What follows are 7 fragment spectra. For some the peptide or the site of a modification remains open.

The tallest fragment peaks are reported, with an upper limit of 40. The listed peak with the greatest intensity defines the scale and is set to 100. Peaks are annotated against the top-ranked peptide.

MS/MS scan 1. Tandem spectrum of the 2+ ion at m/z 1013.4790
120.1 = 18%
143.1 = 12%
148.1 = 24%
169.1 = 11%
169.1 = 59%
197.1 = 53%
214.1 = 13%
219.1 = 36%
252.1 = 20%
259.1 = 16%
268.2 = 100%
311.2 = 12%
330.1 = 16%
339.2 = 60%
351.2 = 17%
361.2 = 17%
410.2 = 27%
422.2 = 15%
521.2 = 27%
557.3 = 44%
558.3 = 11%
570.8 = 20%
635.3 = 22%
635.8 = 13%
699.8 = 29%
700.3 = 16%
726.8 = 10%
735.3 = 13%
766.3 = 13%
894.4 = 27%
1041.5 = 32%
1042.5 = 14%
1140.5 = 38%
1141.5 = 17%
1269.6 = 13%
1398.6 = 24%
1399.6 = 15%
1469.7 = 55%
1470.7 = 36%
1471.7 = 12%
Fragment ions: none made
Peptide: not identified

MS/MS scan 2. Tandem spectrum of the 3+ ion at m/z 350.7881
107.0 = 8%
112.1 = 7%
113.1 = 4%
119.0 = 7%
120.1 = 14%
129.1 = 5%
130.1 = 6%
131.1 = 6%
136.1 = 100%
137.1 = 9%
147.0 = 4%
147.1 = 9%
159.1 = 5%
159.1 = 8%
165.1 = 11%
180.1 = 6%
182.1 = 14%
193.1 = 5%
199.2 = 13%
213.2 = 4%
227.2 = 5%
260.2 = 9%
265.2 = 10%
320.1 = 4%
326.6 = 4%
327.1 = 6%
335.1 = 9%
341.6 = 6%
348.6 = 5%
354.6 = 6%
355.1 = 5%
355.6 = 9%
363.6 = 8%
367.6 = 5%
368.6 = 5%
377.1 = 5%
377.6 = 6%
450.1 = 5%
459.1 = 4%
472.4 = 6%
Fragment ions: none made
Peptide: no reliable match

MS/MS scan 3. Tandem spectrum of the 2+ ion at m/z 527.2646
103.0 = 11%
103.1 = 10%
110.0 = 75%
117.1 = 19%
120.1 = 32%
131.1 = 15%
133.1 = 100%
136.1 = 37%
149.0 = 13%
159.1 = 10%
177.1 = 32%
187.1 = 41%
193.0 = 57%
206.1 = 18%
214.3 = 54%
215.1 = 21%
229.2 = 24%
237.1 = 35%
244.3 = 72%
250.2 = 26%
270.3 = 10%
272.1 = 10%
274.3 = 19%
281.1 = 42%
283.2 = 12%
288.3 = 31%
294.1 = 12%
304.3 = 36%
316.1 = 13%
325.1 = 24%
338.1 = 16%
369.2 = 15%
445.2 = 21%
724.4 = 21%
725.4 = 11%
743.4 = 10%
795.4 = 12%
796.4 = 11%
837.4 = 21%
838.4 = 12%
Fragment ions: none made
Peptide: no confident match

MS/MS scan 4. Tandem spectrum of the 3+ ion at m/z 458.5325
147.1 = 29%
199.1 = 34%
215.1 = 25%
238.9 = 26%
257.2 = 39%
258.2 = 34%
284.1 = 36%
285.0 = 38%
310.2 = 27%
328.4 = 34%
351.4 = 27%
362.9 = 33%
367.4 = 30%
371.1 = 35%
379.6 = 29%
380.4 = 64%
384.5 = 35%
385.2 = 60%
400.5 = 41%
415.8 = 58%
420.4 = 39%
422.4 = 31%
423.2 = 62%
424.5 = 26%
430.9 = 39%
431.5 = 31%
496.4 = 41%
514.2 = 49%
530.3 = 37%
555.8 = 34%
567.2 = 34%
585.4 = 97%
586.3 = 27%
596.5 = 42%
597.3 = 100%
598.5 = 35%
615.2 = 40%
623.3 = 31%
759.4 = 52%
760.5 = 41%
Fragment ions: y1 = 147.1, b2 = 284.1, b6²⁺ = 351.4, y7²⁺ = 380.4, y8²⁺ = 430.9, b4 = 514.2, y5 = 585.4, y5 isotope = 586.3, b5 = 615.2, y7 = 759.4
Peptide: [+42.0106]-KLDDTSSSSS[+79.9663]PK
Match probability: 0.90
Alternative assignments: [+42.0106]-KLDDTSSSS[+79.9663]SPK (0.05)
Too few site-determining ions to place the modification firmly.
Theoretical neutral mass: 1372.5759 Da

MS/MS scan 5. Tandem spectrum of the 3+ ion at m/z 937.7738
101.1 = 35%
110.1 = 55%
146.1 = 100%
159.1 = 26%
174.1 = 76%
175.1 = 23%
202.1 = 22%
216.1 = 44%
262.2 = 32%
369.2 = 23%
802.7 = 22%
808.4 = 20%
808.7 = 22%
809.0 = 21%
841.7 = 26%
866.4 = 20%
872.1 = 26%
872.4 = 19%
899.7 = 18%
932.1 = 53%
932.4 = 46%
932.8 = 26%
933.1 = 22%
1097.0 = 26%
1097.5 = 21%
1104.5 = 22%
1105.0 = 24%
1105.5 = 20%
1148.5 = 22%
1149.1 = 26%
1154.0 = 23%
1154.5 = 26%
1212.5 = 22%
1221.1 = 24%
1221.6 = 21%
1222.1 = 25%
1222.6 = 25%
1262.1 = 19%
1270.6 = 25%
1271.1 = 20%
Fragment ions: none made
Peptide: unidentified

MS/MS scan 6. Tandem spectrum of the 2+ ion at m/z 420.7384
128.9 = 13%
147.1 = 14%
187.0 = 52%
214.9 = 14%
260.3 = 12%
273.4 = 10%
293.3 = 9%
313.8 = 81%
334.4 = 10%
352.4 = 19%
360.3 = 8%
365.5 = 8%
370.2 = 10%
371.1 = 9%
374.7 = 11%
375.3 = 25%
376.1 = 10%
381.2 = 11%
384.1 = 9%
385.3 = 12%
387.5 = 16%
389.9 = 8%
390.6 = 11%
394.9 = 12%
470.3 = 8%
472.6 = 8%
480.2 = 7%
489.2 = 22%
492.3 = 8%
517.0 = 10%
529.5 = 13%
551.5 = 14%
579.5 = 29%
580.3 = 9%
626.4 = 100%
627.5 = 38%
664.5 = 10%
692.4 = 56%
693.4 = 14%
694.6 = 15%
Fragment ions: y1 = 147.1, a2 = 187.0, y5²⁺ = 313.8, b4 = 385.3, y5 = 626.4, y5 isotope = 627.5
Peptide: TILGT[+79.9663]KK
Match probability: 0.90
Theoretical neutral mass: 839.4518 Da

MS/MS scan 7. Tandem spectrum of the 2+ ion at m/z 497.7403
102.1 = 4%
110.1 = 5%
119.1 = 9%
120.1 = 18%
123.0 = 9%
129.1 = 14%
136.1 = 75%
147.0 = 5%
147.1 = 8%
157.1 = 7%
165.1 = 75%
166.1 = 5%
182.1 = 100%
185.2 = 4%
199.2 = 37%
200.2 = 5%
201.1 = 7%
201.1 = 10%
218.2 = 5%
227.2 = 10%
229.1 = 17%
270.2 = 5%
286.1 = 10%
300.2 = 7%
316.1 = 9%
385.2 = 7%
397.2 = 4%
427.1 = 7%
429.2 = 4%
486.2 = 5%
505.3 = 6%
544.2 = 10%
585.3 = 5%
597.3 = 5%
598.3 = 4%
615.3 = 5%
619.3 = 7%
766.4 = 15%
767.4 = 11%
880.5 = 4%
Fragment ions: none made
Peptide: no reliable match

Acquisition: The biological material was derived from Oryza sativa. The study asks how the rice NAC transcription factor ONAC023 is moved into the nucleus under drought and heat stress. Anti-FLAG immunoprecipitation followed by mass spectrometry was done on seedlings of a line overexpressing FLAG-tagged ONAC023 and on wild-type seedlings, after drought or heat stress, in two repeats, to find interacting proteins. Data were collected on LTQ Orbitrap Velos. Low-resolution MS/MS; allow 0.5 m/z on fragment masses.